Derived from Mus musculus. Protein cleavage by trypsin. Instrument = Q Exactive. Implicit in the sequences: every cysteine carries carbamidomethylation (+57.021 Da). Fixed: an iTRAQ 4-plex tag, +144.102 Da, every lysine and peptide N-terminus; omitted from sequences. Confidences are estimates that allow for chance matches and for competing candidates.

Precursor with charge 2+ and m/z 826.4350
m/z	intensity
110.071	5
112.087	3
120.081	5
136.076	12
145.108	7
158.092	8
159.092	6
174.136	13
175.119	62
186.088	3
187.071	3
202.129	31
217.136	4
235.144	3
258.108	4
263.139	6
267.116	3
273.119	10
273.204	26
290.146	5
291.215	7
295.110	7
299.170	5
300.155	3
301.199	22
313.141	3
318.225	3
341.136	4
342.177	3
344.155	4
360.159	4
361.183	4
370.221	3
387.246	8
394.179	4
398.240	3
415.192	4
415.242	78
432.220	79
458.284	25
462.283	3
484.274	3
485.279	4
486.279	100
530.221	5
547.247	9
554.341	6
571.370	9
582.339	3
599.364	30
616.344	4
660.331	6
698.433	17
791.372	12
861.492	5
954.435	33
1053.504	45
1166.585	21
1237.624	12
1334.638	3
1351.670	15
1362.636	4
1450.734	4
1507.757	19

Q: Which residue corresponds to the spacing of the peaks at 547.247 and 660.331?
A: Gap of 113.084 observed, consistent with residue mass 113.084 for leucine or isoleucine (L/I).

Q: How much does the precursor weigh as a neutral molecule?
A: Result 1650.855 Da; calc: (m/z − 1.00728) × 2.

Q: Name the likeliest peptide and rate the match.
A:
1. GVNAIVYMIDAADR | 0.99

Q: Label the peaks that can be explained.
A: immonium R-NH3 112.087; immonium Y 136.076; cleaved tag 145.108; y1-NH3 158.092; a1 174.136; y1 175.119; internal NA 186.088; internal DA 187.071; b1 202.129; internal VY-CO 235.144; internal DAA 258.108; internal VY 263.139; internal YM-CO 267.116; y2-NH3 273.119; a2 273.204; y2 290.146; internal YM 295.110; internal NAI 299.170; internal IDA 300.155; b2 301.199; y3-NH3 344.155; internal MID 360.159; y3 361.183; a3 387.246; internal VYM 394.179; internal VNAI 398.240; y4-NH3 415.192; b3 415.242; y4 432.220; a4 458.284; b4 486.279; y5-NH3 530.221; y5 547.247; a5 571.370; b5-NH3 582.339; b5 599.364; y6 660.331; b6 698.433; y7 791.372; b7 861.492; y8 954.435; y9 1053.504; y10 1166.585; y11 1237.624; y12-NH3 1334.638; y12 1351.670; y13 1450.734

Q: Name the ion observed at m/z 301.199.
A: The m/z 301.199 peak is b2, meaning the first 2 residues (GV), charge 1+.

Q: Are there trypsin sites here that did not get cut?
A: Missed cleavages: none.

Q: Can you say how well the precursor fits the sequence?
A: Since the calculated m/z is 826.4333, the error works out to +2.0 ppm.

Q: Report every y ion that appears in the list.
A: y1, y2, y3, y4, y5, y6, y7, y8, y9, y10, y11, y12 and y13.